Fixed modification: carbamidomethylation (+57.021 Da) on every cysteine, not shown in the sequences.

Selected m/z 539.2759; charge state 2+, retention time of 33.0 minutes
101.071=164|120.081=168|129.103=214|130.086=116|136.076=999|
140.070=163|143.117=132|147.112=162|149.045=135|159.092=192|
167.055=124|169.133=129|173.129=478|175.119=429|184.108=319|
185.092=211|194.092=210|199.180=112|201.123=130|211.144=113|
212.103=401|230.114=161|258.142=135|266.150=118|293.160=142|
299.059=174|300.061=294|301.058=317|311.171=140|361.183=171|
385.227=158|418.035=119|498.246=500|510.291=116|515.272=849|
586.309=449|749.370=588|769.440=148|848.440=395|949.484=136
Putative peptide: QTVYAPGWR
Probability: 0.99
Calculated mass: 1076.5403 Da
Intensity explained: 60%
Bond coverage: 6 of 8
Neutral mass: 1076.537 Da
Annotation:
m/z 101.071: a1
m/z 136.076: Y immonium
m/z 159.092: W immonium
m/z 173.129: internal TV-CO
m/z 175.119: y1
m/z 201.123: internal TV
m/z 212.103: b2-H2O
m/z 230.114: b2
m/z 258.142: y4++
m/z 311.171: b3-H2O
m/z 498.246: y4-NH3
m/z 515.272: y4
m/z 586.309: y5
m/z 749.370: y6
m/z 848.440: y7
m/z 949.484: y8

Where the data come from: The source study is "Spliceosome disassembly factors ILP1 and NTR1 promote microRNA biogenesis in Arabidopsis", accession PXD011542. The material is from Arabidopsis thaliana. Sample conditions: material: flowers; genotype: ILP1-GFP transgenic; treatment: pull-down with ILP1-GFP bait; extract: GFP-Trap immunoprecipitate. Proteolysis was carried out with trypsin. Mass spectrometer LTQ Orbitrap Elite, fragmentation HCD.